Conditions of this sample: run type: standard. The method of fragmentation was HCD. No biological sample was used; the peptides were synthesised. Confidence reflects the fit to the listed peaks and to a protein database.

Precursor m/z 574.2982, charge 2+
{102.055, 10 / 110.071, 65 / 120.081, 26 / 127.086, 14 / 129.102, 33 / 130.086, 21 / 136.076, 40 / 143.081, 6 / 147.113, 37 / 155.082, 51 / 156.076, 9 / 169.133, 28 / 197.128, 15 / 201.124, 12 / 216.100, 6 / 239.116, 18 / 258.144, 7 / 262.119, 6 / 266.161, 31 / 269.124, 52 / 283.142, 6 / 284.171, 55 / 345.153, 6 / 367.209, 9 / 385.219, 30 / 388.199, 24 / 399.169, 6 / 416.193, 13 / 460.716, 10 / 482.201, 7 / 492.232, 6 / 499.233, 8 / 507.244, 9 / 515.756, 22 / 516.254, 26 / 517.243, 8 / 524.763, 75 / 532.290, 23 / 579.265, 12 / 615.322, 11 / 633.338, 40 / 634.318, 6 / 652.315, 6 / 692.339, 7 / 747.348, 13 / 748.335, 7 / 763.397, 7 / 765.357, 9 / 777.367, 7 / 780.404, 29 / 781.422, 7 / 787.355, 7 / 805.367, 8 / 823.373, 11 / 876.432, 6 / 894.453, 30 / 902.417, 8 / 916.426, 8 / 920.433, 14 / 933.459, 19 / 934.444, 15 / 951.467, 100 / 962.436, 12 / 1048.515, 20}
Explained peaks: y1 +K (147.11) | y2 +H (284.17) | y3 +T (385.22) | y4 +F (532.29) | y5 +T (633.34) | y6 +F (780.40) | y7 +N (894.45) | y8 +G (951.47) | y9 +P (1048.52) | y9 2+ (524.76) | b2 +VP (197.13) | y1-H2O (129.10) | y1-NH3 (130.09) | y2-H2O (266.16) | y3-H2O (367.21) | y5-H2O (615.32) | y7-H2O (876.43) | y8-H2O (933.46) | y8-NH3 (934.44) | y9-H2O 2+ (515.76) | y9-NH3 2+ (516.25) | a2 (169.13) | int PG-CO (127.09) | int PG (155.08) | int TH (239.12) | int NF (262.12) | int PGN (269.12) | int PGNF (416.19) | int PGNFT (517.24) | immonium H (110.07) | immonium F (120.08)
Sequence: VPGNFTFTHK (confidence 99%)
Modifications: none
Elemental formula: C54H78N14O14
Error: -0.3 ppm
Bonds covered: 9 of 9
Order taken from the database: none